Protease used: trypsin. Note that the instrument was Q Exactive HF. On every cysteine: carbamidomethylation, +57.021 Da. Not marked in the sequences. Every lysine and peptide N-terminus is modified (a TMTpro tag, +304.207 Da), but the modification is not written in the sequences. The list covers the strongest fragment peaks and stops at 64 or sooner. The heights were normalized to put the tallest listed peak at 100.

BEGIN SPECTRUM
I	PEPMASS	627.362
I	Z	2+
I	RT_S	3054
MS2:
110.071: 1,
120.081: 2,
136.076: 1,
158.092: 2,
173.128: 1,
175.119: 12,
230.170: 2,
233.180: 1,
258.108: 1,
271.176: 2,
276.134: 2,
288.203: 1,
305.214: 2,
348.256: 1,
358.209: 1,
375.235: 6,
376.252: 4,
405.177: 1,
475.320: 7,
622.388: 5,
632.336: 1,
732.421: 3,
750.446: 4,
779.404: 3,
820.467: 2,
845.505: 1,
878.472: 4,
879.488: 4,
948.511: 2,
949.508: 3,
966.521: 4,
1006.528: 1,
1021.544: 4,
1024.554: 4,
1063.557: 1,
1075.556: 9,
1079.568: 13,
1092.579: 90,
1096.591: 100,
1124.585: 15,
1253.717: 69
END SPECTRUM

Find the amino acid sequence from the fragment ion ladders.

The precursor sits at m/z 627.362 with charge 2+, so the neutral mass is 1252.709 Da.

y ions, from the C-terminus, starting at water plus a proton (19.018):
y1 175.119: +156.101 = R
y2 288.203: +113.084 = L/I
y3 375.235: +87.032 = S
y5 632.336: +257.101 = a gap that fits A + W, or C(+57.02) + P, or E + Q (order open)
y6 779.404: +147.068 = F
y7 878.472: +99.068 = V
Taking the last y ion from MH+ leaves 375.24 = A with the terminal +304.21

b series from the N-terminal end, starting value H+ (1.007):
b1 376.252: +375.245 = A with the terminal +304.21
b2 475.320: +99.068 = V
b3 622.388: +147.068 = F
b4 750.446: +128.058 = Q
b5 879.488: +129.042 = E
b6 966.521: +87.033 = S
MH+ minus water minus the last b ion: 269.19 = a gap that fits L/I + R (order open)

The peptide AVFQESIR is the match, with a theoretical mass of 1252.710 Da. The mass differences alone cannot distinguish L from I.

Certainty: 99%
Annotated peaks: 120.081 [F immonium]; 158.092 [y1-NH3]; 175.119 [y1]; 271.176 [y2-NH3]; 288.203 [y2]; 305.214 [whole tag]; 348.256 [a1]; 358.209 [y3-NH3]; 375.235 [y3]; 376.252 [b1]; 475.320 [b2]; 622.388 [b3]; 632.336 [y5]; 750.446 [b4]; 779.404 [y6]; 878.472 [y7]; 879.488 [b5]; 948.511 [b6-H2O]; 949.508 [b6-H2O isotope]; 966.521 [b6]; 1253.717 [parent]